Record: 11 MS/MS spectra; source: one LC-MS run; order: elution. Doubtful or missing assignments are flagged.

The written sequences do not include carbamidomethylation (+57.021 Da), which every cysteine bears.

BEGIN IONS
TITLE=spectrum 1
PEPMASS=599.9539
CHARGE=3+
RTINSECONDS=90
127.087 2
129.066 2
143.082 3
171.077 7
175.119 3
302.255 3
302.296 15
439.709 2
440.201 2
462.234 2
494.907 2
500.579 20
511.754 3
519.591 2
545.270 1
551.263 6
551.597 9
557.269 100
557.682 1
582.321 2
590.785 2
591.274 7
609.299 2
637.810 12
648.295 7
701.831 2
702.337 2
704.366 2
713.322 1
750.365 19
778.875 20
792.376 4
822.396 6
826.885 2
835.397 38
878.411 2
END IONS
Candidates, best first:
1. GAP[Oxidation]GPQGP[Oxidation]RGDKGETGER - likely, 75%
Observed mass: 1796.840 Da
Peak identities:
557.269 → y16+++
835.397 → y16++
778.875 → y15++
750.365 → y14++
637.810 → y12++
591.274 → y5
648.295 → y6
175.119 → y1
129.066 → b2
702.337 → y13++ 13C
701.831 → y13++
462.234 → y4
609.299 → y11++
826.885 → y16-NH3++

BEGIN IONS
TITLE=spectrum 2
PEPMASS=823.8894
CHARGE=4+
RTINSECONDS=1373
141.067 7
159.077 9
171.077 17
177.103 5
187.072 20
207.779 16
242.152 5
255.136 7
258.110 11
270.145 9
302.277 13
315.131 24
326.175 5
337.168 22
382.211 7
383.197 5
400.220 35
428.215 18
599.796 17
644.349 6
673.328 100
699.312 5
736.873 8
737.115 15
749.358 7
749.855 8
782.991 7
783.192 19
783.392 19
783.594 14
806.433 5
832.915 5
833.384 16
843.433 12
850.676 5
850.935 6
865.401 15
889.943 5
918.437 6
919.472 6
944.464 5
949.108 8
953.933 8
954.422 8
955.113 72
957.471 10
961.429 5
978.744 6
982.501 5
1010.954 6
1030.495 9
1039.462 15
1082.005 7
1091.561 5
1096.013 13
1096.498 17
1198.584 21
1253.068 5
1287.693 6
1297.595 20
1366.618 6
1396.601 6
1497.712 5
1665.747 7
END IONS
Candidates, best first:
1. GEAGIP[Oxidation]GVPGAKGEDGKDGSP[Oxidation]GEP[Oxidation]GANGLP[Oxidation]GAAGER - long shot, 15%
2. GEAGIPGVP[Oxidation]GAKGEDGKDGSP[Oxidation]GEP[Oxidation]GANGLP[Oxidation]GAAGER - long shot, 15%
Observed mass: 3291.528 Da
Peak identities (top candidate):
673.328 → y7
400.220 → a5
315.131 → b4
337.168 → y7++
1198.584 → y13
187.072 → b2
428.215 → b5
599.796 → y13++
843.433 → y9
258.110 → b3
957.471 → y10
159.077 → a2
270.145 → int. P[Oxidation]GV
749.855 → y16++ 13C
749.358 → y16++
242.152 → int. AGI

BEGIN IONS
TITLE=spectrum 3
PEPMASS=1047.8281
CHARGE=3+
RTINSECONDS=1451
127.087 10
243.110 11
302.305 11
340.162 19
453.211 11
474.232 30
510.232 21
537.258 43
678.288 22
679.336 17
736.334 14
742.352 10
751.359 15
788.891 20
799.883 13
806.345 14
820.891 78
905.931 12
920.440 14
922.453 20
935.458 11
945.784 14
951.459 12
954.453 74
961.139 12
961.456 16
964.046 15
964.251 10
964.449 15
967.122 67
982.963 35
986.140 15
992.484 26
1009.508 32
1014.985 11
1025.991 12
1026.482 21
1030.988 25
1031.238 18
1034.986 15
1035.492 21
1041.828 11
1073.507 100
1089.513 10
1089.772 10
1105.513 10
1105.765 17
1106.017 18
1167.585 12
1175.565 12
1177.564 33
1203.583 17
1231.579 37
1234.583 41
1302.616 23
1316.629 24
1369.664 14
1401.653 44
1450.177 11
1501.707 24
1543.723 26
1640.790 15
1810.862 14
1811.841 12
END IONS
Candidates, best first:
1. GGAGPP[Oxidation]GPEGGKGAAGPP[Oxidation]GPP[Oxidation]GAAGTPGLQGM[Oxidation]P[Oxidation]GER - toss-up, 40%
Observed mass: 3140.462 Da
Peak identities:
1073.507 → y10
820.891 → y17++
954.453 → y20++
1401.653 → y31++
537.258 → y10++
1234.583 → b16
1231.579 → y12
982.963 → y21++
1177.564 → b15
1009.508 → y10-CH4SO
474.232 → y4
1543.723 → y16
1501.707 → b19
1316.629 → y29++
1302.616 → y13
678.288 → y6
510.232 → b7
1026.482 → b26-NH3++
1035.492 → b13
922.453 → y20-CH4SO++
788.891 → y17-CH4SO++
340.162 → b5
1203.583 → y27++
1034.986 → b26++
986.140 → y33+++
1640.790 → y17
751.359 → b19++
1810.862 → y19
1369.664 → y31-CH4SO++
920.440 → b23++
736.334 → b9
806.345 → y7
799.883 → b20++
905.931 → y19++
1167.585 → y12-CH4SO
1025.991 → b26-H2O++
1450.177 → y32++
1041.828 → p-H2O+++
453.211 → b6
243.110 → b4
742.352 → b19-H2O++

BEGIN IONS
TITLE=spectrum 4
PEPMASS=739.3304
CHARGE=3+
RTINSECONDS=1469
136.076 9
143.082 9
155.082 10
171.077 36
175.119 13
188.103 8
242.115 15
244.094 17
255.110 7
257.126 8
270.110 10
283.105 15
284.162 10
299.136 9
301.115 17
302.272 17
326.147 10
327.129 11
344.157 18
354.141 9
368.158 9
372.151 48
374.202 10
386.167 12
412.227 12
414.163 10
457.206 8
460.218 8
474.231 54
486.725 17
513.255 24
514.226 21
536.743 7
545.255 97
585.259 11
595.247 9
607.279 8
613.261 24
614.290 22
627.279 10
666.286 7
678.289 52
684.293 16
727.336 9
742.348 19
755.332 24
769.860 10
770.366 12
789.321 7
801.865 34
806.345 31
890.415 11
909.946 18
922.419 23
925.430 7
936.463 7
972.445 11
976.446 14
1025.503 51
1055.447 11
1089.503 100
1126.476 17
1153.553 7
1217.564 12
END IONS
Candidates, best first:
1. TIFSECFYTM[Oxidation]AMNELWR at M+1 - long shot, 15%
2. TIFSECFYTMAM[Oxidation]NELWR at M+1 - long shot, 10%
Observed mass: 2214.969 Da (M+1 peak)
Peak identities (top candidate):
175.119 → y1
136.076 → immonium Y
460.218 → y7++

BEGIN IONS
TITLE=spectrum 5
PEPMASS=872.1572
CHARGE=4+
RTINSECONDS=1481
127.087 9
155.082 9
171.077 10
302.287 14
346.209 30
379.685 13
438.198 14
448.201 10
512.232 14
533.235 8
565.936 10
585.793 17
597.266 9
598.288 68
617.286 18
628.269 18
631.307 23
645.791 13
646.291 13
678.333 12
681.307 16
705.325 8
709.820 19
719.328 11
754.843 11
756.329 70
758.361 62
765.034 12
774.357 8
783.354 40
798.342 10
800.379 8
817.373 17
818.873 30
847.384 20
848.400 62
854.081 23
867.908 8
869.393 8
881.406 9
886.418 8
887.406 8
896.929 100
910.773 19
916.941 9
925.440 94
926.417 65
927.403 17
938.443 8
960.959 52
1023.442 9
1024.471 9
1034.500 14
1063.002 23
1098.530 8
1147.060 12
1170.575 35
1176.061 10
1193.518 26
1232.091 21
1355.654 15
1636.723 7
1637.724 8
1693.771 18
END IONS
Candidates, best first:
1. GAP[Oxidation]GDRGEP[Oxidation]GPP[Oxidation]GPAGFAGPPGADGQPGAKGEP[Oxidation]GDAGAK - long shot, 35%
Observed mass: 3484.600 Da
Peak identities:
896.929 → y20++
925.440 → y21++
756.329 → b8
598.288 → y20+++
848.400 → y19++
960.959 → y22++
783.354 → b17++
1170.575 → y13
346.209 → y4
818.873 → b18++
1193.518 → b13
854.081 → y29+++
631.307 → y7
1063.002 → y24++
1232.091 → y28++
847.384 → b19++
709.820 → b16++
910.773 → y31+++
628.269 → int. P[Oxidation]GDRGE
1693.771 → b19
585.793 → y13++
817.373 → y9
681.307 → b15++
1355.654 → y15
438.198 → int. P[Oxidation]GPP[Oxidation]G
512.232 → b11++
1034.500 → y23++
646.291 → b14++ 13C
645.791 → b14++
1147.060 → y26++
765.034 → y26+++
678.333 → y15++
171.077 → int. P[Oxidation]G
565.936 → y19+++
155.082 → int. GP
597.266 → b13++
127.087 → int. GP-CO
1023.442 → b11
867.908 → p-NH3++++
1637.724 → b18 13C
1098.530 → y25++
887.406 → b20-NH3++
774.357 → b17-H2O++
1636.723 → b18

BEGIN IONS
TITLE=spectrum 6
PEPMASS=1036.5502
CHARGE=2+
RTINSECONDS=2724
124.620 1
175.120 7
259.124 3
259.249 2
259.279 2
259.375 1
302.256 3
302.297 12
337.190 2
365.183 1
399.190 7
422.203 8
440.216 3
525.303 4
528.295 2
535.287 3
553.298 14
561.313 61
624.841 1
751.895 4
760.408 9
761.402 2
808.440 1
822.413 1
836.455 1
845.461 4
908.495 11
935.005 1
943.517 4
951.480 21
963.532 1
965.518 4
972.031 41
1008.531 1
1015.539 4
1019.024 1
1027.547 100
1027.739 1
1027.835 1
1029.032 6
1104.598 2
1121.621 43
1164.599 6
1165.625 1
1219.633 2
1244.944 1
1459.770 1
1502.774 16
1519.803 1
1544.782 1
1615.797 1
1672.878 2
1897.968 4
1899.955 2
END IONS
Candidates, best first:
1. EGPVGLP[Oxidation]GIDGRP[Oxidation]GPIGPAGAR - long shot, 35%
Observed mass: 2071.086 Da
Peak identities:
1027.547 → p-H2O++
561.313 → y12++
1121.621 → y12
972.031 → y21++
951.480 → b10
1502.774 → y16-NH3
553.298 → b6
908.495 → y10
760.408 → y16++
422.203 → b5-H2O
399.190 → int. P[Oxidation]GID
175.120 → y1
1164.599 → b12
845.461 → y18++
943.517 → y20++
751.895 → y16-NH3++
1897.968 → b21
525.303 → a6
535.287 → b6-H2O
440.216 → b5
1104.598 → y12-NH3
528.295 → y6
1672.878 → y18-NH3
1219.633 → y13-NH3
1519.803 → y16
963.532 → y21-NH3++
808.440 → y17-NH3++
365.183 → b4-H2O
935.005 → y20-NH3++
836.455 → b9

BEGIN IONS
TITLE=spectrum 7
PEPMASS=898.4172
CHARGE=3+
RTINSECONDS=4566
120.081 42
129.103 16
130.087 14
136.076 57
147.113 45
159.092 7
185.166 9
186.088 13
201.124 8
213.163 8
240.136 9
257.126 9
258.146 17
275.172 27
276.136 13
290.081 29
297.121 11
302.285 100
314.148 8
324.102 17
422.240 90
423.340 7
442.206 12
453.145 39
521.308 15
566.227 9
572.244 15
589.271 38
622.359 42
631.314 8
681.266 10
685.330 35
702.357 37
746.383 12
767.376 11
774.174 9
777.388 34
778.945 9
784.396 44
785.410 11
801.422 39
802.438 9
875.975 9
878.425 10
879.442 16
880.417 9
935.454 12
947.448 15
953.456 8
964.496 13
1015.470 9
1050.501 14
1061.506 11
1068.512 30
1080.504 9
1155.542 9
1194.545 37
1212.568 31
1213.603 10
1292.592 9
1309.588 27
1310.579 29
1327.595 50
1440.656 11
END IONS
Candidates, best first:
1. ANQQFLVYCEIDGSGNGW[Dioxidation]TVFQK - very likely, 85%
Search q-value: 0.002 | Species: Homo sapiens | Observed mass: 2692.230 Da
Peak identities:
422.240 → y3
136.076 → immonium Y
1327.595 → y12
147.113 → y1
784.396 → b7-NH3
622.359 → y5
120.081 → immonium F
453.145 → int. YCE
801.422 → b7
589.271 → b5
1194.545 → y11-H2O
702.357 → b6
685.330 → b6-NH3
1212.568 → y11
1068.512 → y9
290.081 → int. CE
1310.579 → y12-NH3
275.172 → y2
1309.588 → y12-H2O
258.146 → y2-NH3
324.102 → int. YC
879.442 → y7-H2O
129.103 → y1-H2O
572.244 → b5-NH3
521.308 → y4
1050.501 → y9-H2O
130.087 → y1-NH3
186.088 → b2
276.136 → int. QF
964.496 → b8
442.206 → b4
297.121 → b3-NH3
257.126 → int. QQ
1155.542 → y10
566.227 → int. YCEI
880.417 → y7-NH3
314.148 → b3
201.124 → int. TV
159.092 → immonium W

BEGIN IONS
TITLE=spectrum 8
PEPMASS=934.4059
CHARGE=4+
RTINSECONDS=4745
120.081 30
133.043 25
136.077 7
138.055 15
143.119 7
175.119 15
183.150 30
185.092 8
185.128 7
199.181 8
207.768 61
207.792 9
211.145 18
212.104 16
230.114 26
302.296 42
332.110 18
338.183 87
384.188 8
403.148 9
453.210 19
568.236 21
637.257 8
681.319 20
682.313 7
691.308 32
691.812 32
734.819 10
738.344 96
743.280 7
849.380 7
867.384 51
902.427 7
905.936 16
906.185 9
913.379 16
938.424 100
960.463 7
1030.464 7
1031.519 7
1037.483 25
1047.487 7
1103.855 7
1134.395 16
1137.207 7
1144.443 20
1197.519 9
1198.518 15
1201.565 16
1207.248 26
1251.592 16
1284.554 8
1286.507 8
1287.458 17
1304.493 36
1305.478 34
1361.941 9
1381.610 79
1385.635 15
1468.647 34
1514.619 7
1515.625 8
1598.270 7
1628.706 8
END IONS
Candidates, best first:
1. GLPNDCQQCACPLISSSNNFSPSCVAEGLDDYR at M+3 - very likely, 95%
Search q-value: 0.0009 | Species: Homo sapiens | Observed mass: 3733.594 Da (M+3 peak)
Peak identities:
938.424 → y8
738.344 → y6
338.183 → y2
1381.610 → y12
867.384 → y7
1304.493 → b11
1468.647 → y13
691.812 → y12++ 13C
691.308 → y12++
120.081 → immonium F
183.150 → int. LP-CO
1037.483 → y9
133.043 → immonium C(cam)
568.236 → y4
681.319 → y5
1144.443 → b10
453.210 → y3
211.145 → int. LP
1287.458 → b11-NH3
913.379 → b8
212.104 → int. PN
175.119 → y1
1198.518 → y10 13C
734.819 → y13++
1197.519 → y10
185.092 → int. SP
1284.554 → y11
1515.625 → b13 13C
849.380 → y7-H2O
743.280 → int. PNDCQQ
143.119 → a2
136.077 → immonium Y
1514.619 → b13

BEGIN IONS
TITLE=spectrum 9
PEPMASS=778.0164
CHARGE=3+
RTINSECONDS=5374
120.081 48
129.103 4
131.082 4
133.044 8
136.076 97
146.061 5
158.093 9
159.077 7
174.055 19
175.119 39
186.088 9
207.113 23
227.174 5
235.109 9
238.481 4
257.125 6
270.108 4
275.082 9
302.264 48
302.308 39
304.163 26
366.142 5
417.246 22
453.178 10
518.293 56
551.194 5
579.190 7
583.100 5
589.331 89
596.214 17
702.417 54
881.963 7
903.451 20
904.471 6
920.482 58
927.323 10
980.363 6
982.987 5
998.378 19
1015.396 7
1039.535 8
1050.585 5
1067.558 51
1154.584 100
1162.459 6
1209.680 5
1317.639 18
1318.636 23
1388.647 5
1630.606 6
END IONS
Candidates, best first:
1. GTCNYYANAYSFW[Dioxidation]LATIER - very likely, 90%
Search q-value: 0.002 | Species: Homo sapiens | Observed mass: 2331.027 Da
Peak identities:
1154.584 → y9
136.076 → immonium Y
589.331 → y5
920.482 → y7
518.293 → y4
702.417 → y6
1067.558 → y8
120.081 → immonium F
175.119 → y1
304.163 → y2
1318.636 → y10 13C
207.113 → int. YA-CO
417.246 → y3
903.451 → y7-NH3
998.378 → b9-NH3
1317.639 → y10
596.214 → b5
927.323 → b8-NH3
453.178 → int. SFW[Dioxidation]
275.082 → int. CN
186.088 → int. AN
235.109 → int. YA
158.093 → y1-NH3
133.044 → immonium C(cam)
1015.396 → b9
579.190 → b5-NH3
159.077 → b2
257.125 → int. ANA
1630.606 → b13
131.082 → a2

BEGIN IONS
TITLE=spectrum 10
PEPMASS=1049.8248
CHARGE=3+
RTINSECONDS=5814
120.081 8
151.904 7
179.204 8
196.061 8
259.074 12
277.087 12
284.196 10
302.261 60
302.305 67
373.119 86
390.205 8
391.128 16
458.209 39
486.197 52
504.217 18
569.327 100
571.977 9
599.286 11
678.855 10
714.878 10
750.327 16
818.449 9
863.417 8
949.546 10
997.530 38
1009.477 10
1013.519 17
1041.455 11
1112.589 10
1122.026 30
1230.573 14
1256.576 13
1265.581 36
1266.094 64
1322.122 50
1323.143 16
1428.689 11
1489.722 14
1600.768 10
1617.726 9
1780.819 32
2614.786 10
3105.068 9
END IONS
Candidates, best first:
1. EM[Oxidation]NLIATDPEHVYQFDDFFTLQDTLK at M+1 - likely, 80%
Observed mass: 3146.453 Da (M+1 peak)
Peak identities:
373.119 → b3-H2O
486.197 → b4-H2O
1322.122 → y22++
1265.581 → y21++
1780.819 → y14
1122.026 → y18++
504.217 → b4
391.128 → b3
1489.722 → y12
1256.576 → y21-H2O++
259.074 → b2-H2O
277.087 → b2
599.286 → b5-H2O
1600.768 → y13-NH3
1112.589 → y9
818.449 → y7
120.081 → immonium F

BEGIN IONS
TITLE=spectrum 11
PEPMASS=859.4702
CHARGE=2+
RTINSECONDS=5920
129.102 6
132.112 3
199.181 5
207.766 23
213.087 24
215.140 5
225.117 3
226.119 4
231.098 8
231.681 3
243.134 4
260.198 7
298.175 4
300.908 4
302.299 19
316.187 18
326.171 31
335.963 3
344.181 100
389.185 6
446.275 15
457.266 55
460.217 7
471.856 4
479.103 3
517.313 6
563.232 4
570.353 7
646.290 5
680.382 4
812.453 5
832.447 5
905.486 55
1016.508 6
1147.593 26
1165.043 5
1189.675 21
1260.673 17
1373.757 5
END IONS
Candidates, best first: not identified
Observed mass: 1716.926 Da

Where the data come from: Sample organism: Homo sapiens. Nerve lysed in 5% SDS Tris buffer with sonication, reduced with TCEP, alkylated with IAA, S-Trap trypsin digestion. 1 µg peptides on nanoLC C18 120 min gradient, Q Exactive HF, DDA. Conditions of this sample: material: sural nerve. Enzyme: trypsin. Instrument used: Q Exactive HF. Fragmentation used: HCD.